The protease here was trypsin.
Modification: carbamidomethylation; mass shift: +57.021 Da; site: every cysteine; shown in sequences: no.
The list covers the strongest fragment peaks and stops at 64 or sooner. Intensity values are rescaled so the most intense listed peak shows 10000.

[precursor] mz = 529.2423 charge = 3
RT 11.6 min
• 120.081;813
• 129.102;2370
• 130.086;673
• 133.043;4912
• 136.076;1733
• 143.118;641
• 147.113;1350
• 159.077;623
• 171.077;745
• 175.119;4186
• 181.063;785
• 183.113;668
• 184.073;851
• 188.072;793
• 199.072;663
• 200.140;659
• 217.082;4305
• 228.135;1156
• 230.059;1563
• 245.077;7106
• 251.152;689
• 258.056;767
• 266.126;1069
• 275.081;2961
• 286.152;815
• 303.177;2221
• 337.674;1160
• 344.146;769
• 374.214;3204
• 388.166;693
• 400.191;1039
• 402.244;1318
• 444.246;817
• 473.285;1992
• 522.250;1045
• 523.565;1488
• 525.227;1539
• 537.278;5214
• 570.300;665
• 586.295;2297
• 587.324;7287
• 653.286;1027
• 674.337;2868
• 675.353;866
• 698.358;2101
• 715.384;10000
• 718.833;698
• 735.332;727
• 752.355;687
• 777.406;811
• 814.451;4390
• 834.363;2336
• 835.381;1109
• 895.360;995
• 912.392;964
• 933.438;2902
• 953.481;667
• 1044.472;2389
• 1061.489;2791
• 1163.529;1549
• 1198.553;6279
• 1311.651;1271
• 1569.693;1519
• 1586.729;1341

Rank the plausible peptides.
CNIHQVCHYAQR [0.99]

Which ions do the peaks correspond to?
133.043 a1
136.076 imm(Y)
175.119 y1
200.140 internal NI-CO
228.135 internal NI
251.152 internal IH
258.056 b2-NH3
266.126 internal HQ
275.081 b2
286.152 y2-NH3
303.177 y2
337.674 y5²⁺
374.214 y3
388.166 b3
400.191 y9³⁺
523.565 precursor-NH3³⁺
525.227 b4
537.278 y4
653.286 b5
674.337 y5
735.332 b6-NH3
752.355 b6
834.363 y6
895.360 b7-NH3
912.392 b7
933.438 y7
1044.472 y8-NH3
1061.489 y8
1198.553 y9
1311.651 y10